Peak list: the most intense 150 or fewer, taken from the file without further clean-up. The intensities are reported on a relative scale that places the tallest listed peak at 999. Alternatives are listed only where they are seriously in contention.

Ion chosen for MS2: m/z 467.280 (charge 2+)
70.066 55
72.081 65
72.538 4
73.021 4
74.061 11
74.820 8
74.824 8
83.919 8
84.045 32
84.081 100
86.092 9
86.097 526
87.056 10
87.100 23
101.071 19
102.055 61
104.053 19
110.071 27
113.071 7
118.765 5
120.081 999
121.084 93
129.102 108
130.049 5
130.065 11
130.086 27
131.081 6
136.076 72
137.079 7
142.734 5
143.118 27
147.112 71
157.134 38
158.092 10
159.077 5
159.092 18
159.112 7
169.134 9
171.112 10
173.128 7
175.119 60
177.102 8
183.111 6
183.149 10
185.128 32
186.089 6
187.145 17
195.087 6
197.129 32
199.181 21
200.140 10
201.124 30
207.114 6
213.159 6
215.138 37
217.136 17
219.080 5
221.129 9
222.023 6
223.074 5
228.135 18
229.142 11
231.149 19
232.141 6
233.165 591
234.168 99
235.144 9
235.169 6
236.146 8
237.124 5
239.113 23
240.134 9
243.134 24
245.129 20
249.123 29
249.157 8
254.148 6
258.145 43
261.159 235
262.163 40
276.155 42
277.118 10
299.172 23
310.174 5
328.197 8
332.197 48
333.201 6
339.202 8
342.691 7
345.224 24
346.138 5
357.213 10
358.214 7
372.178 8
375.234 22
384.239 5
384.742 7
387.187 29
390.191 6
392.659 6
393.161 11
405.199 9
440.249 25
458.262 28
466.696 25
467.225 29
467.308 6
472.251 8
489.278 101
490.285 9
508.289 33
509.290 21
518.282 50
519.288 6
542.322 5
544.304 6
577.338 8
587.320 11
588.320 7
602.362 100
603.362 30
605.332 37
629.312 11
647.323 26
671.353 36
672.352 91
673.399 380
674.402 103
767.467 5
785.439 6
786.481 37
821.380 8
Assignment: FLALNLSR (prob. 0.99)
Intensity explained: 66%
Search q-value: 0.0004
From protein: Ubiquitin-like modifier-activating enzyme ATG7 (PSYICH_LOCUS1482, A0A9P0G7F2)
Location: 253-260
Protein's organism: Psylliodes chrysocephalus
Measured neutral mass: 932.545 Da
Residues the ladder does not order: L6-S7
Assignments: 86.097 [L/I immonium]; 87.056 [N immonium]; 87.100 [L/I immonium isotope]; 120.081 [F immonium]; 121.084 [F immonium isotope]; 157.134 [int LA-CO]; 158.092 [y1-NH3+]; 173.128 [int LS-CO]; 175.119 [y1+]; 183.111 [int LS-H2O]; 185.128 [int LA]; 200.140 [int LN-CO]; 201.124 [int LS]; 228.135 [int LN]; 233.165 [a2+]; 234.168 [a2+ isotope]; 235.169 [a2+ 2nd isotope]; 261.159 [b2+]; 262.163 [b2+ isotope]; 299.172 [int ALN]; 328.197 [y6-H2O++]; 332.197 [b3+]; 333.201 [b3+ isotope]; 375.234 [y3+]; 384.742 [y7-H2O++]; 472.251 [y4-NH3+]; 489.278 [y4+]; 490.285 [y4+ isotope]; 602.362 [y5+]; 603.362 [y5+ isotope]; 673.399 [y6+]; 674.402 [y6+ isotope]; 786.481 [y7+]

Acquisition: The origin of the sample is Psylliodes chrysocephalus. The protease used was trypsin. Note that the data were acquired on Q Exactive with HCD fragmentation.